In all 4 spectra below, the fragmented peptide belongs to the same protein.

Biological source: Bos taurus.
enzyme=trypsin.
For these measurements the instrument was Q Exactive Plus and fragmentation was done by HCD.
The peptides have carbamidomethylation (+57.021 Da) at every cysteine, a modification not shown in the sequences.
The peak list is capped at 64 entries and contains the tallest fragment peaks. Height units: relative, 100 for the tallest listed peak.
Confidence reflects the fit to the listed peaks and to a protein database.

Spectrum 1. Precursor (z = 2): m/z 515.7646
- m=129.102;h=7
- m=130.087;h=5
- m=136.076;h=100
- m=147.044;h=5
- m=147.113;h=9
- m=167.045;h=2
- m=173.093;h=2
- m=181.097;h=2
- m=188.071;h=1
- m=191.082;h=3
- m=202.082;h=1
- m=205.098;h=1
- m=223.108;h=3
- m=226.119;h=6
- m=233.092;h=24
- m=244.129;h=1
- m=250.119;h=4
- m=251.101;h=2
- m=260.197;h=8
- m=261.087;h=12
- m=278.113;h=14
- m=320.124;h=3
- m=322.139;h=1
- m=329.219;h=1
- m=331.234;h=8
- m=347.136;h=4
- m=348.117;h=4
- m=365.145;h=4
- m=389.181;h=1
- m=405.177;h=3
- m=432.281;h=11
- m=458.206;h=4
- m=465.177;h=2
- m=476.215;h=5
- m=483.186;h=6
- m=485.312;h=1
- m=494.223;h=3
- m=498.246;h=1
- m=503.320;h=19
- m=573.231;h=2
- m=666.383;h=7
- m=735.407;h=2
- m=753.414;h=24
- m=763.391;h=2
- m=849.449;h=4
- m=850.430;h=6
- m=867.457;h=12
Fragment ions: {"147.113": "y1", "260.197": "y2", "331.234": "y3", "432.281": "y4", "503.320": "y5", "666.383": "y6", "753.414": "y7", "867.457": "y8", "278.113": "b2", "365.145": "b3", "129.102": "y1-H2O", "130.087": "y1-NH3", "485.312": "y5-H2O", "735.407": "y7-H2O", "849.449": "y8-H2O", "850.430": "y8-NH3", "261.087": "b2-NH3", "347.136": "b3-H2O", "348.117": "b3-NH3", "250.119": "a2", "173.093": "int. AT", "202.082": "int. NS", "223.108": "int. SY-CO", "226.119": "int. ATA-H2O", "233.092": "int. SY-H2O", "244.129": "int. ATA", "251.101": "int. SY", "322.139": "int. SYA", "136.076": "Imm-Y"}
Hits:
#1 YNSYATALK (confidence 99%)

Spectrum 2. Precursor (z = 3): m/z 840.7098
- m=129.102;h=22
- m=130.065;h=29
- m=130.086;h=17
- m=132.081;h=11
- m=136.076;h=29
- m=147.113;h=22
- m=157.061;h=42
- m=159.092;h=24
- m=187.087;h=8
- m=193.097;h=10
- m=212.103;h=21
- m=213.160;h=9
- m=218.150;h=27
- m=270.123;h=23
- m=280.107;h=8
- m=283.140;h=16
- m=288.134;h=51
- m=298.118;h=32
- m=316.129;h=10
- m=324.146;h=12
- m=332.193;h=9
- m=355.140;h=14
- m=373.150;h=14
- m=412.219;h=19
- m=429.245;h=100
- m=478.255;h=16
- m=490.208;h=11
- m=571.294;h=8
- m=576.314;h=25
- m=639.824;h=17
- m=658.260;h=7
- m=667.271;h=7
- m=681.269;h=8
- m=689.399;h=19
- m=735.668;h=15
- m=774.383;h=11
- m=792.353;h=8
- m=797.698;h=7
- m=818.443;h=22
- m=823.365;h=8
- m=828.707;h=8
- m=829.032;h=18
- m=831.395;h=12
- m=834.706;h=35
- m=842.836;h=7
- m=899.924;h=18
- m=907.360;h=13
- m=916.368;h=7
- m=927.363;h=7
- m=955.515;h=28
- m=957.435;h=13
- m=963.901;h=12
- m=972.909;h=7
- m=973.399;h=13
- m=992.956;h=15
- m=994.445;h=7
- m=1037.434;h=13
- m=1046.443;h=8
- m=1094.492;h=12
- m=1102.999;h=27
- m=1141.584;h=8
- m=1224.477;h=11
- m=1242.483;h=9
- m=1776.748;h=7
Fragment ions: {"147.113": "y1", "218.150": "y2", "332.193": "y3", "429.245": "y4", "576.314": "y5", "689.399": "y6", "818.443": "y7", "478.255": "y8²⁺", "1141.584": "y9", "571.294": "y9²⁺", "639.824": "y10²⁺", "831.395": "y14²⁺", "899.924": "y15²⁺", "957.435": "y16²⁺", "992.956": "y17²⁺", "1102.999": "y19²⁺", "735.668": "y19³⁺", "797.698": "y20³⁺", "316.129": "b2", "373.150": "b3", "1242.483": "b11", "916.368": "b15²⁺", "972.909": "b16²⁺", "1046.443": "b17²⁺", "129.102": "y1-H2O", "130.086": "y1-NH3", "412.219": "y4-NH3", "1094.492": "y19-NH3²⁺", "298.118": "b2-H2O", "355.140": "b3-H2O", "1224.477": "b11-H2O", "681.269": "b12-H2O²⁺", "842.836": "b14-H2O²⁺", "907.360": "b15-H2O²⁺", "963.901": "b16-H2O²⁺", "1037.434": "b17-H2O²⁺", "288.134": "a2", "834.706": "p-H2O³⁺", "212.103": "int. PN", "283.140": "int. PNA", "324.146": "int. HW", "136.076": "Imm-Y", "159.092": "Imm-W"}
Hits:
#1 EWGYADHNGPDHWHELFPNAK (confidence 99%)

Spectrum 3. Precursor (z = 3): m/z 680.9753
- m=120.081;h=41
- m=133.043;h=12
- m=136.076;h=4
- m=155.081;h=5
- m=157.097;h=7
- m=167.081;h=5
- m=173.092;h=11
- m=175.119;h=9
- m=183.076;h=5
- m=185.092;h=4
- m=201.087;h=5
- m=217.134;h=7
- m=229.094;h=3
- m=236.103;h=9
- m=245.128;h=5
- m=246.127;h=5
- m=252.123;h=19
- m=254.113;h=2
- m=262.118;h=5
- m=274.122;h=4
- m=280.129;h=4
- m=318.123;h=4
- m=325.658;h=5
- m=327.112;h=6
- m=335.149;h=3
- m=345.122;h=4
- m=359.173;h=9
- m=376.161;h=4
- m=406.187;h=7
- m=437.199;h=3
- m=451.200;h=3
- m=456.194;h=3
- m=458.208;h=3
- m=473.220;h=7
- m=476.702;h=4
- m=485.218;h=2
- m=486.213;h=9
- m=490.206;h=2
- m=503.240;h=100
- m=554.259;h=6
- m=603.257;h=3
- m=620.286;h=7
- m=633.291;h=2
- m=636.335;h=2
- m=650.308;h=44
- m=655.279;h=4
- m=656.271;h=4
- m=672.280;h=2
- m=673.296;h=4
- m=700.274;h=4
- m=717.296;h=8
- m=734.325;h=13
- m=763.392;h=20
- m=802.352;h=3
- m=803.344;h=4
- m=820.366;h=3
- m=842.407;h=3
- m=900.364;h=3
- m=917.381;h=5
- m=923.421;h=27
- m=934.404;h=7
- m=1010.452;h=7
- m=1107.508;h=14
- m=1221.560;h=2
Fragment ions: {"175.119": "y1", "335.149": "y2", "406.187": "y3", "503.240": "y4", "252.123": "y4²⁺", "650.308": "y5", "325.658": "y5²⁺", "763.392": "y6", "923.421": "y7", "1010.452": "y8", "1107.508": "y9", "554.259": "y9²⁺", "1221.560": "y10", "201.087": "b2", "673.296": "b6", "820.366": "b7", "934.404": "b8", "318.123": "y2-NH3", "486.213": "y4-NH3", "183.076": "b2-H2O", "280.129": "b3-H2O", "655.279": "b6-H2O", "656.271": "b6-NH3", "802.352": "b7-H2O", "803.344": "b7-NH3", "917.381": "b8-NH3", "173.092": "a2", "157.097": "int. PS-CO", "167.081": "int. PS-H2O", "185.092": "int. PS", "217.134": "int. PF-CO", "229.094": "int. NN", "245.128": "int. PF", "246.127": "int. CL-CO", "262.118": "int. FN", "274.122": "int. CL", "327.112": "int. PSC-H2O", "345.122": "int. PSC", "359.173": "int. PFN", "376.161": "int. FNN", "458.208": "int. PSCL", "490.206": "int. NNFN", "620.286": "int. PFNNF", "734.325": "int. PFNNFN", "120.081": "Imm-F", "133.043": "Imm-C(cam)"}
Hits:
#1 EAPFNNFNPSCLFPACR (confidence 99%)

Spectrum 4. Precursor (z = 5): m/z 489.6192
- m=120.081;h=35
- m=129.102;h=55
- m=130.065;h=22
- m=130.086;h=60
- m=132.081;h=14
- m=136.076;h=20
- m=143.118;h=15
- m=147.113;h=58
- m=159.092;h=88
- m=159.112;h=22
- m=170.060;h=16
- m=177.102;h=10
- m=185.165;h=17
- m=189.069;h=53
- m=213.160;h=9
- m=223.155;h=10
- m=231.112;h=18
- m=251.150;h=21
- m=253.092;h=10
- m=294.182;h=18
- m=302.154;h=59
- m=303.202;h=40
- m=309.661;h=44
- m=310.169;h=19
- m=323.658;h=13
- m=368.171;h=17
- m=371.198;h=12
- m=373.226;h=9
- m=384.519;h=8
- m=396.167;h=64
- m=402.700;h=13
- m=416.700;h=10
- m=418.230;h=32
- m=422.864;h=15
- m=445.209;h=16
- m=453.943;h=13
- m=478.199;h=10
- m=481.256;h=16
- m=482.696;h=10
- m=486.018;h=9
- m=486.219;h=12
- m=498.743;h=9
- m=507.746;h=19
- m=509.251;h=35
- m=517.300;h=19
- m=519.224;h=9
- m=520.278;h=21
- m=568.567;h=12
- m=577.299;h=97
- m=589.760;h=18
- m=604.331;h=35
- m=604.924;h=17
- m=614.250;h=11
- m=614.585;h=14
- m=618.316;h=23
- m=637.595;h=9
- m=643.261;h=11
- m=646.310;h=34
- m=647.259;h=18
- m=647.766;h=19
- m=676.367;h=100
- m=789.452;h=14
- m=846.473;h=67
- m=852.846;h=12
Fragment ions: {"147.113": "y1", "303.202": "y3", "418.230": "y4", "517.300": "y5", "604.331": "y6", "371.198": "y7²⁺", "507.746": "y10²⁺", "384.519": "y11³⁺", "422.864": "y12³⁺", "519.224": "y15³⁺", "396.167": "b3", "509.251": "b4", "646.310": "b5", "323.658": "b5²⁺", "416.700": "b6²⁺", "445.209": "b7²⁺", "589.760": "b10²⁺", "568.567": "b15³⁺", "614.250": "b16³⁺", "643.261": "b17³⁺", "129.102": "y1-H2O", "130.086": "y1-NH3", "498.743": "y10-H2O²⁺", "231.112": "a2", "368.171": "a3", "481.256": "a4", "618.316": "a5", "486.018": "p-H2O⁵⁺", "486.219": "p-NH3⁵⁺", "223.155": "int. HL-CO", "251.150": "int. HL", "253.092": "int. DH", "120.081": "Imm-F", "159.092": "Imm-W", "614.585": "b16³⁺+i"}
Hits:
#1 (-17.03)-QFHLHWGSSDDHGSEHSVDGVK (confidence 99%)

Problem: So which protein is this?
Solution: Carbonic anhydrase 3 (CA3, Q3SZX4).

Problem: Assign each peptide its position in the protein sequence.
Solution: EWGYADHNGPDHWHELFPNAK (4-24), QFHLHWGSSDDHGSEHSVDGVK (92-113), YNSYATALK (127-135), EAPFNNFNPSCLFPACR (172-188).

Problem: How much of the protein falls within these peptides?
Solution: In residues: 69 of 260, or 27%.